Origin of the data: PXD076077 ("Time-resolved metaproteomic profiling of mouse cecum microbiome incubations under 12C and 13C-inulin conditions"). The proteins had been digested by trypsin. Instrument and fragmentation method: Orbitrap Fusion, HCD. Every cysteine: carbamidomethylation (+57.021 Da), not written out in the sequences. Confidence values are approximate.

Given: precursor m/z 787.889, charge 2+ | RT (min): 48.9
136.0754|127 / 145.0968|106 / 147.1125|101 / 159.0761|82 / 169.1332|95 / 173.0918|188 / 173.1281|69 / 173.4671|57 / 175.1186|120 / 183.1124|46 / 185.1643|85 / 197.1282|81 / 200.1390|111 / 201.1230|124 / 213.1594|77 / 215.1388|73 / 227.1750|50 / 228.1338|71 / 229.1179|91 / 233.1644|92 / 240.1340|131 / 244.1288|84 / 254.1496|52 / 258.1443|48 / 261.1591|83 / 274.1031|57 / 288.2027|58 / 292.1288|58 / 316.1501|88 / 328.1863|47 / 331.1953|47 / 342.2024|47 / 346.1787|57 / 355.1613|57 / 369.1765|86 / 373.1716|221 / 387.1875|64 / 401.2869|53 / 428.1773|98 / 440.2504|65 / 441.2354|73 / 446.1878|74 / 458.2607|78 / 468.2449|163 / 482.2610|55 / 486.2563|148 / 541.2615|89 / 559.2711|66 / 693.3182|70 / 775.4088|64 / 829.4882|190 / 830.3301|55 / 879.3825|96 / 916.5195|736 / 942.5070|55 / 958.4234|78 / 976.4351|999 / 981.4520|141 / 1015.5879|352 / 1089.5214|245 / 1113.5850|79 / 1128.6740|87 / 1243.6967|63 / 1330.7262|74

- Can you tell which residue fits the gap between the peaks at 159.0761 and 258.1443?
  The spacing comes out at 99.0682. That corresponds to valine (V), residue mass 99.0684.

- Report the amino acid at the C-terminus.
  K, that is, lysine.

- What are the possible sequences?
  GTVDILPADSGSWEK (prob. 85%); GTVDILPGESGSWEK (prob. 5%)
More than one peptide fits the precursor and some of the fragments.

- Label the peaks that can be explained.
  147.11 -> y1+ | 693.32 -> y6+ | 879.38 -> y8+ | 976.44 -> y9+ | 1089.52 -> y10+ | 159.08 -> b2+ | 258.14 -> b3+ | 373.17 -> b4+ | 486.26 -> b5+ | 958.42 -> y9-H2O+ | 240.13 -> b3-H2O+ | 355.16 -> b4-H2O+ | 468.24 -> b5-H2O+ | 458.26 -> a5+ | 274.10 -> int. ADS | 316.15 -> int. TVD | 328.19 -> int. VDI | 342.20 -> int. DIL | 428.18 -> int. PADSG